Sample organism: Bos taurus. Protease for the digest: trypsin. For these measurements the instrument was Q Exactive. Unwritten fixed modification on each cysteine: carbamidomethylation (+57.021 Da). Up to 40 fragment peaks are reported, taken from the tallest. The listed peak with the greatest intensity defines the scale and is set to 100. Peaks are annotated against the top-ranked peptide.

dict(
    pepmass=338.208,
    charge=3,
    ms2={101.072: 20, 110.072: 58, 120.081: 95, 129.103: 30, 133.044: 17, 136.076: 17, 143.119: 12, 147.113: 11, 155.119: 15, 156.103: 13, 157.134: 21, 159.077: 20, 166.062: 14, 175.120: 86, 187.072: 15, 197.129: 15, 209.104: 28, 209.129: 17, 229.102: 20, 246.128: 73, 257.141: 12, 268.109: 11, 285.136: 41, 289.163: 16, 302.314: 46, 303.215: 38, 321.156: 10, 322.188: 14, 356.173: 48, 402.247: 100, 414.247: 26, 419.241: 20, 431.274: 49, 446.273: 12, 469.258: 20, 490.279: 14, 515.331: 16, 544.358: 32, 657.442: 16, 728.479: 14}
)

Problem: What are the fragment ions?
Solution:
| m/z | ion |
|---|---|
| 101.072 | imm Q |
| 110.072 | imm H |
| 120.081 | imm F |
| 175.120 | y1 |
| 209.104 | int(HA) |
| 257.141 | a2 |
| 285.136 | b2 |
| 303.215 | y2 |
| 322.188 | int(HAL) |
| 356.173 | b3 |
| 414.247 | y3-NH3 |
| 431.274 | y3 |
| 469.258 | b4 |
| 544.358 | y4 |
| 657.442 | y5 |
| 728.479 | y6 |

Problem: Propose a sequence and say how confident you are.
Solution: {"FHALIQKR": 0.99}

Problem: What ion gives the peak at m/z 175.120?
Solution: The peak at m/z 175.120 is assigned to y1, which represents the last residue (R), charge 1+.

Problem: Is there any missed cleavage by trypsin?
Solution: The chain stayed uncut after K7, which makes 1.

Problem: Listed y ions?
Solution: y1, y2, y3, y4, y5 and y6.

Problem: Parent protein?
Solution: Ubiquitin carboxyl-terminal hydrolase MINDY-3 (MINDY3, Q0IIH8), residues 149 to 156.